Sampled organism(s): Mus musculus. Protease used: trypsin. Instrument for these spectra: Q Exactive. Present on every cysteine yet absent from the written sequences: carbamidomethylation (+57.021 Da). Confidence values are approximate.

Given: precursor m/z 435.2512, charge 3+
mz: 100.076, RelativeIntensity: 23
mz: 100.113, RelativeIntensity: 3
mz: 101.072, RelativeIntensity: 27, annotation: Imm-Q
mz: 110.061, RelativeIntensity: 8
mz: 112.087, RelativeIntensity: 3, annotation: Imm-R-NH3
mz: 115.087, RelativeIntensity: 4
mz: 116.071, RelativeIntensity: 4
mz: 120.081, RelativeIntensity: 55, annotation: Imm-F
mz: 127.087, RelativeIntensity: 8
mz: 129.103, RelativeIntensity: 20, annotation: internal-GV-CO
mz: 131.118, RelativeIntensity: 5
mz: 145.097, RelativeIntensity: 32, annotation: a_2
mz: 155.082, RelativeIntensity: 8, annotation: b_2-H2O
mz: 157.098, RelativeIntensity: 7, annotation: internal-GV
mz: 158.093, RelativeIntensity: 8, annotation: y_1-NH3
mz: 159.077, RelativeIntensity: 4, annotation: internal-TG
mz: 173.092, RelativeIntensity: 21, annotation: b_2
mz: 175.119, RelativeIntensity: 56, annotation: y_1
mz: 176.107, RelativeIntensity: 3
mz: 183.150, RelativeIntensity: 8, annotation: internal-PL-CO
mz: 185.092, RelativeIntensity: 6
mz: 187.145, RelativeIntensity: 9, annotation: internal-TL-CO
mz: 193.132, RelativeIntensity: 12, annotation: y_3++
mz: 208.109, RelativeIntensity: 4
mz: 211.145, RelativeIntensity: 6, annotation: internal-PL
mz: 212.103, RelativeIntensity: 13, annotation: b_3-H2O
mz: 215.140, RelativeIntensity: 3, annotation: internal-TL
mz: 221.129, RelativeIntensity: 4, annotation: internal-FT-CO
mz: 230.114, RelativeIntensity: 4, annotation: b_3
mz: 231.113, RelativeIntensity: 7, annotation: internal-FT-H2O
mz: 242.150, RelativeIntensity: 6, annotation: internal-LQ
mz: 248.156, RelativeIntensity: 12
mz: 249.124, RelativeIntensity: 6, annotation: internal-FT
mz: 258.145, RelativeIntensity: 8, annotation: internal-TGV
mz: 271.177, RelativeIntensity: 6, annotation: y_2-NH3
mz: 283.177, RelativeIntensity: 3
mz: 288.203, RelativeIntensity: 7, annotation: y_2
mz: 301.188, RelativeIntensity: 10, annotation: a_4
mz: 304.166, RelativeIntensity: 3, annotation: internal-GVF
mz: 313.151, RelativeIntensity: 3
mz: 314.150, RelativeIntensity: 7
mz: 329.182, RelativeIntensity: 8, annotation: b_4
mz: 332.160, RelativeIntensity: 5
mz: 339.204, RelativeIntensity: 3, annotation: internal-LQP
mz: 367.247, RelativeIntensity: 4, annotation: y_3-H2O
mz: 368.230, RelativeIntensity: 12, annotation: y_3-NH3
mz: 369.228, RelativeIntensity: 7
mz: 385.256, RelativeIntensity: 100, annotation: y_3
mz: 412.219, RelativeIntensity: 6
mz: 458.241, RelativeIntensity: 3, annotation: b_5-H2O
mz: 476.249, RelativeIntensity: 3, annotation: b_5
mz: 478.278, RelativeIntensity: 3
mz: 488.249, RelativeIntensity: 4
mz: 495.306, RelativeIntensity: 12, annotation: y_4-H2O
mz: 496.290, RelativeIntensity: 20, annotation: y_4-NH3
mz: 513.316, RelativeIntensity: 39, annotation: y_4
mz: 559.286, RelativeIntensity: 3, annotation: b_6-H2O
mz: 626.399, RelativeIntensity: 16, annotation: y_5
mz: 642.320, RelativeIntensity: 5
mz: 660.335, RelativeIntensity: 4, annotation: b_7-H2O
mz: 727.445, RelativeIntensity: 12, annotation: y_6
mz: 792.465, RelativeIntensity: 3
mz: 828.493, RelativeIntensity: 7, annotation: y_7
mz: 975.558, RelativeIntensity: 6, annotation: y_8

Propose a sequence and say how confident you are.
1. ATGVFTTLQPLR (secure, 99%)

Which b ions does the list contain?
b2, b3, b4 and b5.

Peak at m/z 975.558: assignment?
The m/z 975.558 peak is y_8, meaning the last 8 residues (FTTLQPLR), charge 1+.

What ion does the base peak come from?
m/z 385.256 is labelled y_3, which refers to the last 3 residues (PLR), charge 1+.

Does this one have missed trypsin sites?
The peptide contains none.